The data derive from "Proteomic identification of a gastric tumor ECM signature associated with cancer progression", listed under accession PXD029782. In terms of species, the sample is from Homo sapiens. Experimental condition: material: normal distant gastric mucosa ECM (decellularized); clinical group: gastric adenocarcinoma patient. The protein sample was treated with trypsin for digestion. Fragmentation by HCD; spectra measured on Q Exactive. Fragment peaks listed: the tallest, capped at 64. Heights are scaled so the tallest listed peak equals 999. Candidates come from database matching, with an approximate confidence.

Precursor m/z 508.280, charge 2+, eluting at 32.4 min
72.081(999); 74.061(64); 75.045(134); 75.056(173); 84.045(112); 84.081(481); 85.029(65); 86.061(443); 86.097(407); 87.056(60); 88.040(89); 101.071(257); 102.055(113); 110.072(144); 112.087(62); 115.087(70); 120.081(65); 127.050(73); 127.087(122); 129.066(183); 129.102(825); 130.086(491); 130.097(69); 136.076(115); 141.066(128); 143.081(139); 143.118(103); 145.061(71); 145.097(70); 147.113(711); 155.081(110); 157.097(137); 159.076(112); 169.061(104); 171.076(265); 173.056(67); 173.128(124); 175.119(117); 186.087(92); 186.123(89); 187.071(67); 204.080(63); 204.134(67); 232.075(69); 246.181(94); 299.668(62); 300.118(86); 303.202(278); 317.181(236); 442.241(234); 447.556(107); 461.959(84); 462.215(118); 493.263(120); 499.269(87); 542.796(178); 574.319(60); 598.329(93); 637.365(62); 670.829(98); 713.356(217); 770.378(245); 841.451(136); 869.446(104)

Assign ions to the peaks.
72.08 = immonium V; 84.08 = immonium K-NH3; 86.10 = immonium L/I; 88.04 = immonium D; 112.09 = immonium R-NH3; 129.10 = y1-H2O; 130.09 = y1-NH3; 147.11 = y1; 246.18 = y2; 299.67 = b6++; 303.20 = y3; 442.24 = b4; 574.32 = y6; 598.33 = b6; 713.36 = b7; 770.38 = b8; 841.45 = a9; 869.45 = b9

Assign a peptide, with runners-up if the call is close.
RGIDGVDGVK
Confidence: confident
Next best: none

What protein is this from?
Collagen alpha-1(VI) chain (COL6A1, P12109), residues 325 to 334.

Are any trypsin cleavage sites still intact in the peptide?
1 in total, after R1.